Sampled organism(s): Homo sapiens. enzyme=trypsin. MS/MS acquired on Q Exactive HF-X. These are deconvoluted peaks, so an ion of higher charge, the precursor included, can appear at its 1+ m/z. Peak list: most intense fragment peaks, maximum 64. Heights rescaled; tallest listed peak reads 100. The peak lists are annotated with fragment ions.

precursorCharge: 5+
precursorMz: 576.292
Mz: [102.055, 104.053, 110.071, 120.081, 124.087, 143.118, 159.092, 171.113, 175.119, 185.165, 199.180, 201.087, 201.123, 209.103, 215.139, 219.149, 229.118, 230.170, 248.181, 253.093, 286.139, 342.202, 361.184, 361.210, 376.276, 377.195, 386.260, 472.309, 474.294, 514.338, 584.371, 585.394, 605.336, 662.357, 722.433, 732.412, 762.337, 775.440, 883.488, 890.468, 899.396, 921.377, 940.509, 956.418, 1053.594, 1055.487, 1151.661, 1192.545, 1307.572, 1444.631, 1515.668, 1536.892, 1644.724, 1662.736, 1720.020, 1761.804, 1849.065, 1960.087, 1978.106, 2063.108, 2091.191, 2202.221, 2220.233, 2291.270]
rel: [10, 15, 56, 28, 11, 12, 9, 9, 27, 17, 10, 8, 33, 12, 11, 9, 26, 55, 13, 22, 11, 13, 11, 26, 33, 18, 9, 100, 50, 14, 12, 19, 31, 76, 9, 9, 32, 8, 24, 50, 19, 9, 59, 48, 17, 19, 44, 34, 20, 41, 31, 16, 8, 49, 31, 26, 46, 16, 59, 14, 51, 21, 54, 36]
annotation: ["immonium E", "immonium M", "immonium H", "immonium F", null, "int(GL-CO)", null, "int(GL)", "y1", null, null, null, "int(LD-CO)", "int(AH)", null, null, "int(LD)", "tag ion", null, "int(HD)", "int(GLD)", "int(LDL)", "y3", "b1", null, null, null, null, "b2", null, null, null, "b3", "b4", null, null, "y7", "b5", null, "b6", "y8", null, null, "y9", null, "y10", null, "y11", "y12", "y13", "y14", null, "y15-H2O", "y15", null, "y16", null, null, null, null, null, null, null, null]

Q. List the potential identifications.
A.
1) [+229.1629]-MLMGLDLLVFAHDHVGHGQSEGER | 99%